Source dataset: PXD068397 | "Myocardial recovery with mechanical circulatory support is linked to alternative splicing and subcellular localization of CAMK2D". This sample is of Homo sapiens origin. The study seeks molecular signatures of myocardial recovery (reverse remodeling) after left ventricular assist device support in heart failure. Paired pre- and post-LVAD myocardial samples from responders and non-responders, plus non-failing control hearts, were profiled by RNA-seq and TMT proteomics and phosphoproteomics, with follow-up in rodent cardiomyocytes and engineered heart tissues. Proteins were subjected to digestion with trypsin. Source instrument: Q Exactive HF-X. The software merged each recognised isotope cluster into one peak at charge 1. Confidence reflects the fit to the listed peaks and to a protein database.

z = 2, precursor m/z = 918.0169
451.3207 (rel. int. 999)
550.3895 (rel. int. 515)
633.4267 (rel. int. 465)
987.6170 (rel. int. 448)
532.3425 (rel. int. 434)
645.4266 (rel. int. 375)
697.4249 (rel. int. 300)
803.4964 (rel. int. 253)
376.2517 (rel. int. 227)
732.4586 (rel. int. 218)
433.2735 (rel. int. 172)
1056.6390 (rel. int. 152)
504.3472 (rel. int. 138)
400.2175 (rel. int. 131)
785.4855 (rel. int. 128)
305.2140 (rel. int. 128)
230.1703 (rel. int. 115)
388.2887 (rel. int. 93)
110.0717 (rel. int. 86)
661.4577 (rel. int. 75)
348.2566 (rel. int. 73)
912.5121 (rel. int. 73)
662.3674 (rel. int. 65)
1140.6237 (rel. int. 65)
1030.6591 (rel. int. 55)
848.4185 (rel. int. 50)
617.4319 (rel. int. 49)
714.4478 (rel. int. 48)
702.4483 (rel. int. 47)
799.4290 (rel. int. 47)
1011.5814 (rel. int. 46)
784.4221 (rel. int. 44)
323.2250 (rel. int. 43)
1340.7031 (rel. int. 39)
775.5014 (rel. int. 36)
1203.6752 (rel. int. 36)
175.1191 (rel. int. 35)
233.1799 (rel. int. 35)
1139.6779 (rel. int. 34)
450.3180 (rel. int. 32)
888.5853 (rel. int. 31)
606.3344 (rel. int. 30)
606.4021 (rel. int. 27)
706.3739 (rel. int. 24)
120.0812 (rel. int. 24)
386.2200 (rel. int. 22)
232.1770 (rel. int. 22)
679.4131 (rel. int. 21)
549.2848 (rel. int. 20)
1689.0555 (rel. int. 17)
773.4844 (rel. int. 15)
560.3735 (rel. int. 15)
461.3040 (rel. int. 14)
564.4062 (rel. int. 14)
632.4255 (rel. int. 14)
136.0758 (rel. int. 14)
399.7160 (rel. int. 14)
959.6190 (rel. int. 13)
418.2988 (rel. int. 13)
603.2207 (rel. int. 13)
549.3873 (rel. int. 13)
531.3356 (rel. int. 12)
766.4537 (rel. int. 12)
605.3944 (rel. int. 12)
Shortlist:
* [TMTpro]-AGVISALAC[Trioxidation]M[Oxidation]VK[TMTpro] (prob. 0.90)
Molecular formula: C66[13C]14H141N15[15N]4O24S2
Precursor mass error: +0.2 ppm
Share of listed intensity explained: 75%
Bonds covered: 10 of 11
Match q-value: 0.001
Neutral mass: 1834.019 Da
Order not shown by the fragments: L7-A8
Annotation:
305.2140 → intact tag
348.2566 → a1
376.2517 → b1
433.2735 → b2
451.3207 → y1
504.3472 → a3
532.3425 → b3
550.3895 → y2
617.4319 → a4
633.4267 → y3-CH4SO
645.4266 → b4
679.4131 → y3-H2O
697.4249 → y3
714.4478 → b5-H2O
732.4586 → b5
775.5014 → a6
784.4221 → y4-CH4SO
785.4855 → b6-H2O
803.4964 → b6
848.4185 → y4
959.6190 → a8
987.6170 → b8